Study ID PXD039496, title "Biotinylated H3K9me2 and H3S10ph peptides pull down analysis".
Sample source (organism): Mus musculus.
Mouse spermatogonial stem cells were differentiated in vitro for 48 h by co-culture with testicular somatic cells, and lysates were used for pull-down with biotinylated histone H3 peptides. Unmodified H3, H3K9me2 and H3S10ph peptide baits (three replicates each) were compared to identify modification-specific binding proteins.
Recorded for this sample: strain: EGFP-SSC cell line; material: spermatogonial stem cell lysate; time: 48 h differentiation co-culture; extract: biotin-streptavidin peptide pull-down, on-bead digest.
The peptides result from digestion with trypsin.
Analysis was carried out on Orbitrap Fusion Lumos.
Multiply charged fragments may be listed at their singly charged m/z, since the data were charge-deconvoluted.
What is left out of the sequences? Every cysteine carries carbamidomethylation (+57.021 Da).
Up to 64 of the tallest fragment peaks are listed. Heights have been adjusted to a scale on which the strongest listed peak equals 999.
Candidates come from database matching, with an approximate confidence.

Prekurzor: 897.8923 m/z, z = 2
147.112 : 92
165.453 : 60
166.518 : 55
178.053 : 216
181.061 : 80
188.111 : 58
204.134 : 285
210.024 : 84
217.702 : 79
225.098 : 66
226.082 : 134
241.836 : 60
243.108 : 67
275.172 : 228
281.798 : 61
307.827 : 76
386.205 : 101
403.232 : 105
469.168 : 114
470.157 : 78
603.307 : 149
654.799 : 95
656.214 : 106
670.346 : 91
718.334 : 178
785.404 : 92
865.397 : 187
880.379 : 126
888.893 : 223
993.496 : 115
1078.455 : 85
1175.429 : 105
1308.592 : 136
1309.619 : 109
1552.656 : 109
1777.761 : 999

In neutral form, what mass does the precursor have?
A neutral mass of 1793.770 Da follows from (m/z − 1.00728) × 2.

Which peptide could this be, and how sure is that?
1. QNEDGEEKFDAEQAGK (99%)

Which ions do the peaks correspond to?
204.134  y2
275.172  y3
888.893  precursor-H2O++
865.397  y8
718.334  y7
603.307  y6
1308.592  y12
226.082  b2-NH3
993.496  y9
469.168  b4-H2O
1552.656  y14
656.214  b6-NH3
403.232  y4
1175.429  b10-NH3
386.205  y4-NH3
654.799  y12++
147.112  y1
470.157  b4-NH3
243.108  b2
225.098  b2-H2O

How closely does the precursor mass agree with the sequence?
The theoretical value, m/z 897.8925, yields a relative error of -0.2 ppm.

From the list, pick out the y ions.
y1, y2, y3, y4, y6, y7, y8, y9, y12 and y14.